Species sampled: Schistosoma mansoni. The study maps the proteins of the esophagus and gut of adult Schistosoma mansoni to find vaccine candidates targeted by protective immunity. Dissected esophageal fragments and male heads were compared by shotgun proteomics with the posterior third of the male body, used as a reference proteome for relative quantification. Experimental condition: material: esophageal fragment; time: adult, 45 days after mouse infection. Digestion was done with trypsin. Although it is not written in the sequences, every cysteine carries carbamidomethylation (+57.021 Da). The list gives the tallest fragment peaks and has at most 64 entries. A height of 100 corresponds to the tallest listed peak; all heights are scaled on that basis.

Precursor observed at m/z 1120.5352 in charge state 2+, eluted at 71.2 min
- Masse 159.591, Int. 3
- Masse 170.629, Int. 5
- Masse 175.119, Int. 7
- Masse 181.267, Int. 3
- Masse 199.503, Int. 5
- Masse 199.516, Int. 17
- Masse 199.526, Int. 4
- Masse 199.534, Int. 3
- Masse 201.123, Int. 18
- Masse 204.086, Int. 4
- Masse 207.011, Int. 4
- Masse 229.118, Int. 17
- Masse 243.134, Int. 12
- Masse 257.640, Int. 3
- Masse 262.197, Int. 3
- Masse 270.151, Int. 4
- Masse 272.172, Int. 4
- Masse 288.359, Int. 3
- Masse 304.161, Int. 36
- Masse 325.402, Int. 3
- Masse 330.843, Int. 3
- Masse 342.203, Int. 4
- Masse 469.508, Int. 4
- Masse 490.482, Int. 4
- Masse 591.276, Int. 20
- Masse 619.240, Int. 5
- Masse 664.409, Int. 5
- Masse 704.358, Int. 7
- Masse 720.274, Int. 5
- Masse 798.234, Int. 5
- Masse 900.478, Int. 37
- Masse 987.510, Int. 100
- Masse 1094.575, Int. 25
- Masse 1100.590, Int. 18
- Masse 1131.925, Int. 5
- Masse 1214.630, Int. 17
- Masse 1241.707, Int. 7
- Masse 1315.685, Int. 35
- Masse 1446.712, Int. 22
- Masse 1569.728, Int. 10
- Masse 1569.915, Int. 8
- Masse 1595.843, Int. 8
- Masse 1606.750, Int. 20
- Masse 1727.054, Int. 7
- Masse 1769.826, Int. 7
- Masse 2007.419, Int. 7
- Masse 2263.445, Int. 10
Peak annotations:
175.119 → y1 +R
304.161 → y2 +E
591.276 → y5 +TAD
704.358 → y6 +I
900.478 → y8 +PV
987.510 → y9 +S
1100.590 → y10 +I
1214.630 → y11 +N
1315.685 → y12 +T
1446.712 → y13 +M
1606.750 → y14 +C
1769.826 → y15 +Y
229.118 → b2 +DI
342.203 → b3 +L
201.123 → a2
243.134 → int(LE)
Proposed sequence: DILEYCMTNISPVITADER (0.99)
Modified residues: only the fixed ones | Molecular formula: C95H154N24O34S2 | Matched intensity: 67% | Bonds covered: 14 of 18 | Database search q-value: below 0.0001 | Stretches of unproven order: D1-I2, P12-V13, T15-D17